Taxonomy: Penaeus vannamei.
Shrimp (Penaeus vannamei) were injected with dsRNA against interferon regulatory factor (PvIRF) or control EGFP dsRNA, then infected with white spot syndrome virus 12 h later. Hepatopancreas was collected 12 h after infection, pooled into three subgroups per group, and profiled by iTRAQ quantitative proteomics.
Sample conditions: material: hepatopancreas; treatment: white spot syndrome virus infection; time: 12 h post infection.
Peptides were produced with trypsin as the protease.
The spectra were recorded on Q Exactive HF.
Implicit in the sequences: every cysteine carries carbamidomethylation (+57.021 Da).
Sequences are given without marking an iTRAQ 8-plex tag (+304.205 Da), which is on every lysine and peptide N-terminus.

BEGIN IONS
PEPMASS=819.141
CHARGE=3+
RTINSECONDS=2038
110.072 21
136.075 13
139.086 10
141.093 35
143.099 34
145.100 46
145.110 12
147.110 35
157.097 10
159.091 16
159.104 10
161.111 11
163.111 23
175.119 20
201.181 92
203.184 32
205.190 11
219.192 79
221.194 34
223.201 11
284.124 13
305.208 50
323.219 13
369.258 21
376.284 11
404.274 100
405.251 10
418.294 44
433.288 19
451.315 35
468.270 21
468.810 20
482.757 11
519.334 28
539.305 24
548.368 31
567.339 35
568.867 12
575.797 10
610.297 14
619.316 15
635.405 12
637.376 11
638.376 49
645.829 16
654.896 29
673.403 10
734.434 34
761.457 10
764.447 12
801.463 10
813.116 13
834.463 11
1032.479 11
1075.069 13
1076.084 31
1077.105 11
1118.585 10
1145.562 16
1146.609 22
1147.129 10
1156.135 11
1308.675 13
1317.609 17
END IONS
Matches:
  LTWETPKEQPGEK - 0.90
Formula: C90[13C]21H179N26[15N]3O32 | Calculated monoisotopic mass: 2454.3887 Da
Peak annotations:
  451.315 y1
  637.376 y3
  734.434 y4
  418.294 b1
  519.334 b2
  834.463 b4
  813.116 precursor-H2O^3
  159.091 imm. W